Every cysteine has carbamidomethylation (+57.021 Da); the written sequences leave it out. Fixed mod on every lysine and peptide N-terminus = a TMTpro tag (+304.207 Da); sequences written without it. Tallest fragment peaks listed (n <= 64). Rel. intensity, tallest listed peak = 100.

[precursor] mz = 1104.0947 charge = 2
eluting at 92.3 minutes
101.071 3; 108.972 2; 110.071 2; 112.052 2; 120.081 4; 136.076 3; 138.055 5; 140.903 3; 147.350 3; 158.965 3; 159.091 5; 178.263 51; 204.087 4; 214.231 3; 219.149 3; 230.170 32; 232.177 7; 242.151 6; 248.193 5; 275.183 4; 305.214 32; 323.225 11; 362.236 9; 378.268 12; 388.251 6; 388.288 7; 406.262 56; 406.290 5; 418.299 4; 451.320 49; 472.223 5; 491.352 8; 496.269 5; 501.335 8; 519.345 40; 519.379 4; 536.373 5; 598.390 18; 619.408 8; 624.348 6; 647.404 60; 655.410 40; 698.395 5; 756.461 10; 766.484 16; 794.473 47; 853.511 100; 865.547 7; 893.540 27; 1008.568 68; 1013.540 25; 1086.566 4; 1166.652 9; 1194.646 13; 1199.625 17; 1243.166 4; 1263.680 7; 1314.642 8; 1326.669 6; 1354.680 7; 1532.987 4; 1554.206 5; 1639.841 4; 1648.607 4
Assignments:
mz,ion
101.071,Imm-Q
120.081,Imm-F
159.091,Imm-W
242.151,internal IQ
305.214,whole tag
378.268,a1
406.262,b1
451.320,y1
491.352,a2
501.335,b2-H2O
519.345,b2
598.390,y2
619.408,a3
647.404,b3
655.410,y3
756.461,y4
794.473,b4
853.511,y5
865.547,a5
893.540,b5
1008.568,b6
1013.540,y6
1166.652,a7
1194.646,b7
1199.625,y7
1314.642,y8
1354.680,b8
Rank 1: TIQFVDWCPTGFK (very strong, 99%)
Modified residues: only the fixed ones
Molecular formula: C91[13C]14H157N19[15N]4O26S
Monoisotopic mass: 2206.1742 Da
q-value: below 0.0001
Residues the ladder does not order: none

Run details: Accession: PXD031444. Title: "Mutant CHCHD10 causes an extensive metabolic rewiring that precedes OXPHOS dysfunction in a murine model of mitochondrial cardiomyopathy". Biological source: Mus musculus. The sample: material: heart. The enzyme used for digestion was trypsin. Spectra were recorded on Orbitrap Fusion Lumos using HCD fragmentation.